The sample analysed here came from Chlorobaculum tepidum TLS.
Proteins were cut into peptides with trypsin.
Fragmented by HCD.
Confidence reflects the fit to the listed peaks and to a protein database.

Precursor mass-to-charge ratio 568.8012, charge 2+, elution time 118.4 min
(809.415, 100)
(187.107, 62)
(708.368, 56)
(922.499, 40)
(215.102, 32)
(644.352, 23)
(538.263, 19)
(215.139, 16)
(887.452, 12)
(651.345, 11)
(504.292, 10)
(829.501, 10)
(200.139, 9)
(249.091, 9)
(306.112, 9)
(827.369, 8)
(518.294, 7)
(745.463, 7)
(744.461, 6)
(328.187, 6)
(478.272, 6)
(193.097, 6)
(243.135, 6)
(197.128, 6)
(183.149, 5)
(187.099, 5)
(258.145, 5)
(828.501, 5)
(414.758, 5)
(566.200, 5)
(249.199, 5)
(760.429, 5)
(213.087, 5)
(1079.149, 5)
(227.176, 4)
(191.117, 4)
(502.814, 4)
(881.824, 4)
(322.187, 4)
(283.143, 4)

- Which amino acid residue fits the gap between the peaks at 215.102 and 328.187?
  The gap equals 113.085 and corresponds to leucine or isoleucine (L/I), which has a residue mass of 113.084.

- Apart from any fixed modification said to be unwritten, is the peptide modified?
  No, nothing to report.

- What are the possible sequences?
  DVITGLSFER [0.99]

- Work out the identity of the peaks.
  - 538.26: y4
- 651.35: y5
- 708.37: y6
- 809.42: y7
- 922.50: y8
- 215.10: b2
- 328.19: b3
- 187.11: a2
- 197.13: internal-IT-H2O
- 215.14: internal-IT
- 258.15: internal-GLS

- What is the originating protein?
  Heterodisulfide reductase, subunit A (hdrA-2, Q8KD11), residues 363 to 372.

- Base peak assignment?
  What appears at m/z 809.415 is y7, namely the last 7 residues (TGLSFER), charge 1+.

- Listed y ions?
  y4, y5, y6, y7 and y8.